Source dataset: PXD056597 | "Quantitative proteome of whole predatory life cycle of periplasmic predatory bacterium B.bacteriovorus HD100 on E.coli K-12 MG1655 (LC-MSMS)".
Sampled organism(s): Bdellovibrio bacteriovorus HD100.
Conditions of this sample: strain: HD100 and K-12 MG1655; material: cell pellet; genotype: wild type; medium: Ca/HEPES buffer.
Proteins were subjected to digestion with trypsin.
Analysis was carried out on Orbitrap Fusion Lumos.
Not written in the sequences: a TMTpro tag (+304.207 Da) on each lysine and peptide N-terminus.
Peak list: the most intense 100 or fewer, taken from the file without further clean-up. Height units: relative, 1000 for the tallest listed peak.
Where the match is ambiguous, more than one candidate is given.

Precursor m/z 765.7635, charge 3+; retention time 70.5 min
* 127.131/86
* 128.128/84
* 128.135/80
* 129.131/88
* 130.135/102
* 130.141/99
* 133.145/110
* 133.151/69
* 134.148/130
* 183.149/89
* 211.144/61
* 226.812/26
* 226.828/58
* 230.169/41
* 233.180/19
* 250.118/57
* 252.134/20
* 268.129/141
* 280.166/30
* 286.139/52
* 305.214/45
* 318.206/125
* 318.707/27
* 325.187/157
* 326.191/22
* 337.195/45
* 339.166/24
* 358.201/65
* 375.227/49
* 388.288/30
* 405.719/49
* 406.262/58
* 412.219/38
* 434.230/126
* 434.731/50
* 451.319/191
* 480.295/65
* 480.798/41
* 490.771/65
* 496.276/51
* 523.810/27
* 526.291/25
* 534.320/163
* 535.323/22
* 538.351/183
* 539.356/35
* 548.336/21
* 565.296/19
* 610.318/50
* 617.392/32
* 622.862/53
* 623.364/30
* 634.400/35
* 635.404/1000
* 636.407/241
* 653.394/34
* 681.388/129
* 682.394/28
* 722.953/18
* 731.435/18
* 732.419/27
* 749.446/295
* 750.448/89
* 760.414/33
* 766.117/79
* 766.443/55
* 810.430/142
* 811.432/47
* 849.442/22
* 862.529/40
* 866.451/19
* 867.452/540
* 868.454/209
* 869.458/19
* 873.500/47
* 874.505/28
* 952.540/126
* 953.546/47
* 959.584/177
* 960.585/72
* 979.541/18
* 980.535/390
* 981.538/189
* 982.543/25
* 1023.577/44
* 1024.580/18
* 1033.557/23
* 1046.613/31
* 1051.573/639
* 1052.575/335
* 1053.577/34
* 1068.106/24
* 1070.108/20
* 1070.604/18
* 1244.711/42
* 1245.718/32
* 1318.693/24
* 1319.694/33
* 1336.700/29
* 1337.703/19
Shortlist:
1. TQFEGLAPTSPINPSK (0.99)
Mods: only the fixed ones
Precursor error: -3.5 ppm
Explained intensity: 87%
Bond coverage: 14 of 15
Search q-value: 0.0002
Protein's organism: Bdellovibrio bacteriovorus
Stretches of unproven order: P8-T9
Identified fragments: y1 = 451.319 | y2 = 538.351 | y3 = 635.404 | y3(2+) = 318.206 | y4 = 749.446 | y4(2+) = 375.227 | y5 = 862.529 | y6 = 959.584 | y6(2+) = 480.295 | y7 = 1046.613 | y7(2+) = 523.810 | y9 = 1244.711 | y9(2+) = 622.862 | b1 = 406.262 | b2 = 534.320 | b3 = 681.388 | b4 = 810.430 | b5 = 867.452 | b6 = 980.535 | b7 = 1051.573 | b10 = 1336.700 | y3-H2O = 617.392 | y4-H2O = 731.435 | y4-NH3 = 732.419 | b5-H2O = 849.442 | b7-H2O = 1033.557 | b10-H2O = 1318.693 | a3 = 653.394 | a6 = 952.540 | a7 = 1023.577 | internal PI-CO = 183.149 | internal PI = 211.144 | internal PTS-H2O = 268.129 | internal PTS = 286.139 | internal PIN = 325.187 | internal SPIN = 412.219 | internal PTSPI = 496.276 | internal PTSPIN = 610.318 | intact tag = 305.214 | tag reporter = 127.131 | tag reporter = 128.128 | tag reporter = 128.135 | tag reporter = 129.131 | tag reporter = 130.135 | tag reporter = 130.141 | tag reporter = 133.145 | tag reporter = 133.151 | tag reporter = 134.148 | y3(2+) M+1 = 318.707 | internal PIN M+1 = 326.191 | y6(2+) M+1 = 480.798 | b2 M+1 = 535.323 | y2 M+1 = 539.356 | y9(2+) M+1 = 623.364 | y3 M+1 = 636.407 | b3 M+1 = 682.394 | y4 M+1 = 750.448 | b4 M+1 = 811.432 | b5 M+1 = 868.454 | b5 M+2 = 869.458 | a6 M+1 = 953.546 | y6 M+1 = 960.585 | b6 M+1 = 981.538 | b6 M+2 = 982.543 | a7 M+1 = 1024.580 | b7 M+1 = 1052.575 | b7 M+2 = 1053.577 | y9 M+1 = 1245.718 | b10-H2O M+1 = 1319.694 | b10 M+1 = 1337.703